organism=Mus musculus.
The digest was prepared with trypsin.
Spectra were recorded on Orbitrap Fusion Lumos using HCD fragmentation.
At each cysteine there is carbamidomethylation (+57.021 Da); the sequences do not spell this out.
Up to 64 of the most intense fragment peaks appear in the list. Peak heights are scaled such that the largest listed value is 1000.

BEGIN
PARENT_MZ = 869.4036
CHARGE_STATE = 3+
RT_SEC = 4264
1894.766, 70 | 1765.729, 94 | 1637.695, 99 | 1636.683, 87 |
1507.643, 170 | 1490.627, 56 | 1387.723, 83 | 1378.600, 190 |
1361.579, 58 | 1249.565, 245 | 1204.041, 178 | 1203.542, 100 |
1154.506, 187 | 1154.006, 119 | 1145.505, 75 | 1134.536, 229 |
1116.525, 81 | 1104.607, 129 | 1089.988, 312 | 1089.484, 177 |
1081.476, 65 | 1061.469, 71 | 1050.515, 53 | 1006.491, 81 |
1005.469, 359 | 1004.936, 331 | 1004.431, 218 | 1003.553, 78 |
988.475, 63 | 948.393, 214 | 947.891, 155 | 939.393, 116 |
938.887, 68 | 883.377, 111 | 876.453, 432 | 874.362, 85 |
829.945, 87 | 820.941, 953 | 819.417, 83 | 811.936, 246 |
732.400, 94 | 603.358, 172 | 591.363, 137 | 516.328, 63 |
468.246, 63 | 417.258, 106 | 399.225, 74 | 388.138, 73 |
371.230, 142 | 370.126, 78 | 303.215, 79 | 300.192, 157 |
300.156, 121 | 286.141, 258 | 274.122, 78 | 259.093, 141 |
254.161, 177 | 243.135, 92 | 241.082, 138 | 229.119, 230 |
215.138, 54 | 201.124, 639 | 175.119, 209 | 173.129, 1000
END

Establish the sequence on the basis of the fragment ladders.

The precursor m/z of 869.4036 at charge 3+ translates to a neutral mass of 2605.189 Da.

The y series goes from the C-terminus, and its starting value is water plus a proton (19.018):
y1 175.119: +156.101 = R
y2 303.215: +128.096 = K
y3 417.258: +114.043 = N
y4 516.328: +99.070 = V
y5 603.358: +87.030 = S
y6 732.400: +129.042 = E
y7 819.417: +87.017 = S
y8 876.453: +57.036 = G
y10 1134.536: +258.083 = maybe E + E
y11 1249.565: +115.029 = D
y12 1378.600: +129.035 = E
y13 1507.643: +129.043 = E
y14 1636.683: +129.040 = E
y15 1765.729: +129.046 = E
y16 1894.766: +129.037 = E
Last y ion to MH+: 711.43 = a gap that this step does not resolve

Beginning at a proton (1.007), read the b ions from the N-terminus:
b2 201.124: +200.117 = maybe L/I + S, or T + V; order not shown
b3 300.192: +99.068 = V

Joining the ladders at b 300.192 and y 1894.766: 412.25 = a gap that this step does not resolve

Putting the steps together: (200.117 Da)V(412.25 Da)EEEEED(258.083 Da)GSESVNKR. This is not a full sequence.

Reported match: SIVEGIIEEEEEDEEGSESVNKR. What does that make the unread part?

200.117 Da is SI, whose residues add up to 200.116.
412.25 Da is EGII, whose residues add up to 412.232.
258.083 Da is EE, whose residues add up to 258.085.
Calculated mass 2605.188 Da; observed 2605.189 Da.

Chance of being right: 0.99
Marked peaks:
175.119  y1
303.215  y2
417.258  y3
516.328  y4
603.358  y5
732.400  y6
819.417  y7
876.453  y8
1134.536  y10
1249.565  y11
1378.600  y12
1507.643  y13
1636.683  y14
1765.729  y15
883.377  y15^2+
1894.766  y16
947.891  y16^2+
1004.431  y17^2+
1089.484  y19^2+
1154.006  y20^2+
1203.542  y21^2+
201.124  b2
300.192  b3
988.475  y9-NH3
1116.525  y10-H2O
1361.579  y12-NH3
1490.627  y13-NH3
874.362  y15-H2O^2+
938.887  y16-H2O^2+
939.393  y16-NH3^2+
1145.505  y20-NH3^2+
468.246  b5-H2O
173.129  a2
215.138  internal IE-CO
229.119  internal VE
241.082  internal EE-H2O
243.135  internal IE
259.093  internal EE
286.141  internal VEG
300.156  internal EGI
399.225  internal IVEG
948.393  y16^2+ iso1
1004.936  y17^2+ iso1
1089.988  y19^2+ iso1
1154.506  y20^2+ iso1
1204.041  y21^2+ iso1
1637.695  y14 iso1